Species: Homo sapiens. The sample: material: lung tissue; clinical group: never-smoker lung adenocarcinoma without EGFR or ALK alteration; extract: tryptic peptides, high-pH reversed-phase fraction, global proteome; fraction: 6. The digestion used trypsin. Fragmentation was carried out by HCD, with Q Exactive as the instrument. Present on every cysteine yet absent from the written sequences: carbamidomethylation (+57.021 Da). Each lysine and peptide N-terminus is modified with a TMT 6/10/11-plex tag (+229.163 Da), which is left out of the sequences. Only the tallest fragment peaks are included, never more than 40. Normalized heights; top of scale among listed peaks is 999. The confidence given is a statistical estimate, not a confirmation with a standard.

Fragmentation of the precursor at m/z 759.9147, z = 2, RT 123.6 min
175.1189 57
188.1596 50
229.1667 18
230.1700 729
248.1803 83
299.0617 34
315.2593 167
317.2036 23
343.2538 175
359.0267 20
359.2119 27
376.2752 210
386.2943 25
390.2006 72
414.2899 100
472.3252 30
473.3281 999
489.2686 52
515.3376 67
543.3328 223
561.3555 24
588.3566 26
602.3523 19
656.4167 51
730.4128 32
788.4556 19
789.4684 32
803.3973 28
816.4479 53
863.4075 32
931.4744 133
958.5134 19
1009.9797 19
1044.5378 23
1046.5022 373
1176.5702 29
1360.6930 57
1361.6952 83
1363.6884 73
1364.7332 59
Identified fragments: 376.2752 y1, 473.3281 y2, 588.3566 y3, 863.4075 y5, 1176.5702 y8, 343.2538 b1, 414.2899 b2, 543.3328 b3, 656.4167 b4, 816.4479 b5, 931.4744 b6, 1046.5022 b7, 315.2593 a1, 386.2943 a2, 515.3376 a3, 788.4556 a5, 230.1700 intact tag
Call: IAELCDDPK (prob. 99%)
Mods: only the fixed ones; Molecular formula: C60[13C]8H113N13[15N]2O21S; Error: -1.1 ppm; Matched intensity: 79%; From protein: Vinculin (VCL, P18206); Residues: 418-426; Taxon: Homo sapiens; Order not fixed by the main ion series: none
Apparently also in the isolation window: CVLQIDNAK [z=2] - 489.2686 b2, 561.3555 y3, 602.3523 b3, 730.4128 b4, 789.4684 y5